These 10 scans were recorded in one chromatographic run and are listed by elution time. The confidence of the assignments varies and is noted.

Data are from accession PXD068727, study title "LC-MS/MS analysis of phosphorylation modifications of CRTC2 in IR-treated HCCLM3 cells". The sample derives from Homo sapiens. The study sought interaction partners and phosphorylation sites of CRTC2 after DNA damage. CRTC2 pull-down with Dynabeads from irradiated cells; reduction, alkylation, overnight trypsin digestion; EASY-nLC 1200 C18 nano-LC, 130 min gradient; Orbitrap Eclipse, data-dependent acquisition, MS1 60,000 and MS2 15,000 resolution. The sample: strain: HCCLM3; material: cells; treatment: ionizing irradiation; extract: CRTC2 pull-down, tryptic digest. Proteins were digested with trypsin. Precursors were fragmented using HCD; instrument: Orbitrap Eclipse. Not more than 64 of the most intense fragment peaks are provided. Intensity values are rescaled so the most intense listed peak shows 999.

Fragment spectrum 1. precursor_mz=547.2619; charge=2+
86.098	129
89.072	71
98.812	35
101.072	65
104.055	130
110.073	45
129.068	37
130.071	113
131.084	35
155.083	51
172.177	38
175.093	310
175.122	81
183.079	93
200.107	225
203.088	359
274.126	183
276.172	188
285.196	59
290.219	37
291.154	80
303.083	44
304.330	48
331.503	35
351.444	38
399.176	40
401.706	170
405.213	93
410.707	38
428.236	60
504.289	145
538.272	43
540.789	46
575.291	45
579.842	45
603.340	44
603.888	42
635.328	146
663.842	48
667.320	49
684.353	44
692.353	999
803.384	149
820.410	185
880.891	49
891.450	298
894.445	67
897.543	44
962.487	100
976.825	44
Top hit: MAAQGMVETR
Match probability: 99%
Error: +3.3 ppm; Peptide ends: one end was not made by the enzyme
Annotated peaks: 101.072 [immonium Q], 104.055 [immonium M], 175.093 [a2], 175.122 [y1], 200.107 [internal AQ], 203.088 [b2], 274.126 [b3], 276.172 [y2], 401.706 [y7-H2O²⁺], 405.213 [y3], 410.707 [y7²⁺], 504.289 [y4], 635.328 [y5], 692.353 [y6], 803.384 [y7-NH3], 820.410 [y7], 891.450 [y8], 962.487 [y9]

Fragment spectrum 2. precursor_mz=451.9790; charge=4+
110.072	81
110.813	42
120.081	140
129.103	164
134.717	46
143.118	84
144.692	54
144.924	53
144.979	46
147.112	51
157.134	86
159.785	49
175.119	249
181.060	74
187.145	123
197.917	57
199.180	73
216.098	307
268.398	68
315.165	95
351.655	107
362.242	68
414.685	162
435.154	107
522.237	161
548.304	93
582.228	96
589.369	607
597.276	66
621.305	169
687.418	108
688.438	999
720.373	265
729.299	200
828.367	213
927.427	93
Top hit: C(cam)HHFFVVLSEADSKK as its M+1 isotope
Match probability: 99%
Annotated peaks: 110.072 [immonium H], 120.081 [immonium F], 129.103 [y1-H2O], 147.112 [y1], 362.242 [y3], 414.685 [b6²⁺], 435.154 [b3], 548.304 [y5], 582.228 [b4], 729.299 [b5], 828.367 [b6], 927.427 [b7]

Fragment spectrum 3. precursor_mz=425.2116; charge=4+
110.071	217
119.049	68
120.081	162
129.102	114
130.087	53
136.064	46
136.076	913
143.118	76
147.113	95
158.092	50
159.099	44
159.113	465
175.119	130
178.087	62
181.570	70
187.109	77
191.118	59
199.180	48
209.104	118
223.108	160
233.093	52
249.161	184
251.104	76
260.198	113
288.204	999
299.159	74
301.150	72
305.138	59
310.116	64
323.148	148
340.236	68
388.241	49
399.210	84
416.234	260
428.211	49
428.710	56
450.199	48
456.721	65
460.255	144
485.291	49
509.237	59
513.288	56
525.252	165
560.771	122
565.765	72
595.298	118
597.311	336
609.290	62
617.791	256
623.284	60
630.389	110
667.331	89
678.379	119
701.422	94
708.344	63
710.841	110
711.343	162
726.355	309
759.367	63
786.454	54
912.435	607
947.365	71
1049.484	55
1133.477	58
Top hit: IYSVNAHWEHGDLR as its M+1 isotope
Match probability: 99%
Annotated peaks: 110.071 [immonium H], 136.076 [immonium Y], 158.092 [y1-NH3], 159.113 [internal SV-CO], 175.119 [y1], 187.109 [internal SV], 209.104 [internal AH], 223.108 [internal YS-CO], 233.093 [internal YS-H2O], 249.161 [a2], 251.104 [internal YS], 288.204 [y2], 299.159 [y5²⁺], 301.150 [internal SVN], 310.116 [internal HGD], 323.148 [internal NAH], 456.721 [y7²⁺], 460.255 [y4], 525.252 [y8²⁺], 560.771 [y9²⁺], 597.311 [y5], 617.791 [y10²⁺], 667.331 [y11²⁺], 708.344 [y6-H2O], 710.841 [y12²⁺], 711.343 [y12²⁺ 13C], 726.355 [y6], 912.435 [y7], 1049.484 [y8]

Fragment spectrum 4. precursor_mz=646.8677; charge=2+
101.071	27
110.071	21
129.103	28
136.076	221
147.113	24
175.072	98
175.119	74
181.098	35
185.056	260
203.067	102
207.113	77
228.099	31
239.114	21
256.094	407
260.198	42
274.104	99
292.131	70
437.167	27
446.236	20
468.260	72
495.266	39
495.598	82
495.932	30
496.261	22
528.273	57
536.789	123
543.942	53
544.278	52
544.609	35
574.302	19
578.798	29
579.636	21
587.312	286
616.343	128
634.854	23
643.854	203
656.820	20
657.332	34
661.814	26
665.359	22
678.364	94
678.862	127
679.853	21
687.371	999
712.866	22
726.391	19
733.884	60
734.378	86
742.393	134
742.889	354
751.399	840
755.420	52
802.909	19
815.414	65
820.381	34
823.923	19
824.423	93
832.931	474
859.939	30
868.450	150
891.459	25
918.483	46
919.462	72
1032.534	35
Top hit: LEREEYVLLK as its M+1 isotope
Match probability: 65%
Annotated peaks: 129.103 [y1-H2O], 136.076 [immonium Y], 147.113 [y1], 260.198 [y2], 528.273 [b4], 657.332 [b5], 820.381 [b6], 891.459 [a7], 919.462 [b7], 1032.534 [b8]

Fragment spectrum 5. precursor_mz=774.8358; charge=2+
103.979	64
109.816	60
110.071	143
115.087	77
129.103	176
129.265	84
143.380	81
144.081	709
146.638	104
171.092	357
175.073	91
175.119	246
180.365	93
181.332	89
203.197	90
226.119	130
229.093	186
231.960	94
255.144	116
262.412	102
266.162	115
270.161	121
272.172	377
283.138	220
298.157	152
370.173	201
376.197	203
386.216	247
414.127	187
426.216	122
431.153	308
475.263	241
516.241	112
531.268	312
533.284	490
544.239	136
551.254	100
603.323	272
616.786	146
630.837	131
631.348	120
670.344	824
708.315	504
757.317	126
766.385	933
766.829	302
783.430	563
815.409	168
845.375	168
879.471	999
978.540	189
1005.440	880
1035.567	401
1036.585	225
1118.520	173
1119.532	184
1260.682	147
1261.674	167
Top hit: DSNNLC(cys)LHFNPR
Match probability: 90%
Error: -2.5 ppm
Annotated peaks: 110.071 [immonium H], 175.073 [a2], 175.119 [y1], 229.093 [internal NN], 255.144 [y2-NH3], 272.172 [y2], 386.216 [y3], 414.127 [b4-NH3], 431.153 [b4], 516.241 [a5], 533.284 [y4], 544.239 [b5], 551.254 [y8-NH3²⁺], 616.786 [y9²⁺], 670.344 [y5], 708.315 [y11-H2O²⁺], 783.430 [y6], 1005.440 [y7], 1118.520 [y8], 1119.532 [y8 13C]

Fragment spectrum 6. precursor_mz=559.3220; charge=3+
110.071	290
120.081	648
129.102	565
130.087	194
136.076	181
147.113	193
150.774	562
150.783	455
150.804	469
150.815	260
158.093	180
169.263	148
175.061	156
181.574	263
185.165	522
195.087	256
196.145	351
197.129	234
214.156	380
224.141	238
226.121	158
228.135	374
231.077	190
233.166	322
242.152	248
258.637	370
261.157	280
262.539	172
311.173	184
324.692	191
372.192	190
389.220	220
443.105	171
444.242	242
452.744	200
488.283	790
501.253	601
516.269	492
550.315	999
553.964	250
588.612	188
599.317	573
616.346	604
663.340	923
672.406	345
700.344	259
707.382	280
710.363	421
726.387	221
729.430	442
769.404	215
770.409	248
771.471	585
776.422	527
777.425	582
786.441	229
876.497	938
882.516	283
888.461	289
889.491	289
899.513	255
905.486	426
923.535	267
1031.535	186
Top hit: HHLQFLQVQNAVIK as its M+1 isotope
Match probability: 85%
Annotated peaks: 110.071 [immonium H], 120.081 [immonium F], 129.102 [y1-H2O], 130.087 [y1-NH3], 147.113 [y1], 258.637 [b4²⁺], 389.220 [internal LQF], 452.744 [b7²⁺], 516.269 [b4], 663.340 [b5], 672.406 [y6], 771.471 [y7], 776.422 [b6], 777.425 [b6 13C]

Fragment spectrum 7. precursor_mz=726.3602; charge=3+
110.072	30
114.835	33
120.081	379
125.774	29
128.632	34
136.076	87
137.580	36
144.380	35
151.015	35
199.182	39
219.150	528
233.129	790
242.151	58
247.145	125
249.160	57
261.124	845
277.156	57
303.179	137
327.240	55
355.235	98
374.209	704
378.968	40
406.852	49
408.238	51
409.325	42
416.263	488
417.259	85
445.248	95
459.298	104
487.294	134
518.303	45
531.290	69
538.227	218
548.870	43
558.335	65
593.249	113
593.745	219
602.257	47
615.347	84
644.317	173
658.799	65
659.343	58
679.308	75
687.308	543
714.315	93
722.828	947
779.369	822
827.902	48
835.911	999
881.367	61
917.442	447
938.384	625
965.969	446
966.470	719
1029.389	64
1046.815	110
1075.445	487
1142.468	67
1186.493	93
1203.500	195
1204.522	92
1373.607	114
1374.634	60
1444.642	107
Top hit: FVPYLIAGIQHGC(cys)QDIGAR
Match probability: 90%
Error: +1.4 ppm
Annotated peaks: 110.072 [immonium H], 120.081 [immonium F], 136.076 [immonium Y], 219.150 [a2], 233.129 [internal PY-CO], 242.151 [internal IQ], 247.145 [b2], 249.160 [internal YL-CO], 261.124 [internal PY], 277.156 [internal YL], 303.179 [y3], 355.235 [internal LIAG], 374.209 [internal PYL], 416.263 [y4], 487.294 [internal PYLI], 531.290 [y5], 538.227 [y9²⁺], 593.249 [y10-H2O²⁺], 593.745 [y10-NH3²⁺], 602.257 [y10²⁺], 644.317 [y17³⁺], 658.799 [y11²⁺], 659.343 [y6], 687.308 [y12²⁺], 714.315 [y13-NH3²⁺], 722.828 [y13²⁺], 779.369 [y14²⁺], 835.911 [y15²⁺], 881.367 [y7], 917.442 [y16²⁺], 938.384 [y8], 965.969 [y17²⁺], 966.470 [b17²⁺], 1075.445 [y9], 1203.500 [y10], 1373.607 [y12], 1444.642 [y13]

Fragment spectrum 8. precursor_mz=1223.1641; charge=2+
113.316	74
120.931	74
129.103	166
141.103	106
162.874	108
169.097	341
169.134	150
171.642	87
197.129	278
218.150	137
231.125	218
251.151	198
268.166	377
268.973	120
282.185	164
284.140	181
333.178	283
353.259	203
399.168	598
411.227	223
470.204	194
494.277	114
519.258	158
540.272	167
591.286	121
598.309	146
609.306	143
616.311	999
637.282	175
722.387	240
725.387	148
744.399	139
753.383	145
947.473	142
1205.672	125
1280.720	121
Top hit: VPAIEENLLDDKHLLKPWDAK as its M+1 isotope
Match probability: 90%
Annotated peaks: 129.103 [y1-H2O], 169.134 [a2], 197.129 [b2], 218.150 [y2], 268.166 [b3], 282.185 [internal PAI], 333.178 [y3], 399.168 [internal PWD], 411.227 [internal PAIE], 470.204 [internal PWDA], 494.277 [internal DKHL], 519.258 [y4], 540.272 [internal PAIEE], 616.311 [y5], 725.387 [a7], 744.399 [y6], 753.383 [b7]

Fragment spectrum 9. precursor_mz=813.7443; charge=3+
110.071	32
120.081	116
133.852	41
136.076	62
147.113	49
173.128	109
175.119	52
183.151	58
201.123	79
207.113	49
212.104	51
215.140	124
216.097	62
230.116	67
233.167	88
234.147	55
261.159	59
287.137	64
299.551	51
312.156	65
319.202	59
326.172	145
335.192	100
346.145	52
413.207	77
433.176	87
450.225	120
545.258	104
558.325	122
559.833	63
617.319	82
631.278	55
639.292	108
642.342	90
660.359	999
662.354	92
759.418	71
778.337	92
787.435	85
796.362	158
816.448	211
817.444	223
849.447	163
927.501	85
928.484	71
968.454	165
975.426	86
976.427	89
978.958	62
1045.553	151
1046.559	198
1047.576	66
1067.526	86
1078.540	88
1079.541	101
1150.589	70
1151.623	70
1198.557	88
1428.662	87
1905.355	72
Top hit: QFSPTM(ox)SPTLSSITQGVPLDTSK as its M+1 isotope
Match probability: 90%
Annotated peaks: 120.081 [immonium F], 147.113 [y1], 234.147 [y2], 287.137 [internal TQG], 326.172 [internal PLD], 335.192 [y3], 346.145 [b3-NH3], 433.176 [internal SPTM(ox)], 450.225 [y4], 631.278 [internal PTM(ox)SPT], 642.342 [y6-H2O], 660.359 [y6], 759.418 [y7], 816.448 [y8], 975.426 [b9-H2O], 976.427 [b9-NH3], 1045.553 [y10], 1046.559 [y10 13C]

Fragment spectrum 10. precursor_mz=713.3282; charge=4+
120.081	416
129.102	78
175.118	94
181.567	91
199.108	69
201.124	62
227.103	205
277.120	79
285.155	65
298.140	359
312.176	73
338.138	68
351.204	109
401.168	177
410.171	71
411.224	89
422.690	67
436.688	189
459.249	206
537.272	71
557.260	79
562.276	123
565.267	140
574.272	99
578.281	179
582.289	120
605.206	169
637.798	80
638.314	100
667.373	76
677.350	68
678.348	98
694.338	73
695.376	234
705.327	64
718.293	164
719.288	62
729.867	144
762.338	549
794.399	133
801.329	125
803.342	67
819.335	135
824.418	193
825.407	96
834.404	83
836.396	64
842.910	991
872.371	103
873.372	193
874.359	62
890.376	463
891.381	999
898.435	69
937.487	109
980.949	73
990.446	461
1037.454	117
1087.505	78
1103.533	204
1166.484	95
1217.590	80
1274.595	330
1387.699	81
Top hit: IC(cys)DPGLTAFEPEALGNLVEGMDFHR
Match probability: 85%
Error: +0.5 ppm
Annotated peaks: 120.081 [immonium F], 175.118 [y1], 199.108 [internal EP-CO], 227.103 [internal EP], 277.120 [internal FE], 285.155 [internal LGN], 298.140 [internal PEA], 312.176 [y2], 411.224 [internal PEAL], 459.249 [y3], 562.276 [y15³⁺], 574.272 [y4], 582.289 [internal PEALGN], 605.206 [b5], 637.798 [y11²⁺], 694.338 [y12²⁺], 705.327 [y5], 718.293 [b6], 729.867 [y13²⁺], 762.338 [y6], 794.399 [y14²⁺], 801.329 [b7-H2O], 819.335 [b7], 834.404 [y15-NH3²⁺], 842.910 [y15²⁺], 872.371 [b8-H2O], 873.372 [y7-H2O], 874.359 [y7-NH3], 890.376 [b8], 891.381 [y7], 898.435 [y16-H2O²⁺], 980.949 [y17²⁺], 990.446 [y8], 1037.454 [b9], 1103.533 [y9], 1166.484 [b10], 1217.590 [y10], 1274.595 [y11], 1387.699 [y12]